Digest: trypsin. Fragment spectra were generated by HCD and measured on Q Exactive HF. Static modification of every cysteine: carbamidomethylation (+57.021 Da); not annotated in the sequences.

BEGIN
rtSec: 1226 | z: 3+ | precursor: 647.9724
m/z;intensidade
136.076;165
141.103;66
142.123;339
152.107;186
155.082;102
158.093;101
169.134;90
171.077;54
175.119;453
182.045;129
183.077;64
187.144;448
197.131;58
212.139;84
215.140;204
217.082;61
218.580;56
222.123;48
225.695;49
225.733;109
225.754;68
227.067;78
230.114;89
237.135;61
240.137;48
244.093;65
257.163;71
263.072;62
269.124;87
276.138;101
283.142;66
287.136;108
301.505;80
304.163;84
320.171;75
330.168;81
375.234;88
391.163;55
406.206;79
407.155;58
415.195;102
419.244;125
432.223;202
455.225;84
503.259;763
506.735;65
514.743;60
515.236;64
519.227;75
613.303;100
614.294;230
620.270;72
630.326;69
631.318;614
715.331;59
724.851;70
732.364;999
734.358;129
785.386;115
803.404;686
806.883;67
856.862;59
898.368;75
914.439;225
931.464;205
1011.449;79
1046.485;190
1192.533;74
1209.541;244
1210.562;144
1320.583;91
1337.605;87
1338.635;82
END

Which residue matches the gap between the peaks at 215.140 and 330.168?
Gap: 115.028 | Match: aspartate (D) | Residue mass: 115.027

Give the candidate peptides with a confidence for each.
LTDM(ox)KQYDQATQAQER
Reliability: 0.99
Next best: none close

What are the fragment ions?
136.076 → Imm-Y
158.093 → y(1)-NH3
175.119 → y(1)
187.144 → a(2)
197.131 → b(2)-H2O
215.140 → b(2)
217.082 → int. TD
230.114 → int. TQ
244.093 → int. DQ
257.163 → int. KQ
263.072 → int. DM(ox)
276.138 → int. M(ox)K
287.136 → y(2)-NH3
304.163 → y(2)
330.168 → b(3)
391.163 → int. DM(ox)K
407.155 → int. QYD
415.195 → y(3)-NH3
432.223 → y(3)
503.259 → y(4)
514.743 → y(9)-H2O^2
515.236 → y(9)-NH3^2
519.227 → int. DM(ox)KQ
613.303 → y(5)-H2O
614.294 → y(5)-NH3
631.318 → y(5)
724.851 → y(12)-NH3^2
732.364 → y(6)
785.386 → y(7)-H2O
803.404 → y(7)
806.883 → y(13)^2
914.439 → y(8)-NH3
931.464 → y(8)
1011.449 → b(8)
1046.485 → y(9)
1192.533 → b(10)-H2O
1209.541 → y(10)
1320.583 → y(11)-NH3
1337.605 → y(11)

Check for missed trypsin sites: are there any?
The peptide has 1, after K5.

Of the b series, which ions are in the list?
b2, b3 and b8.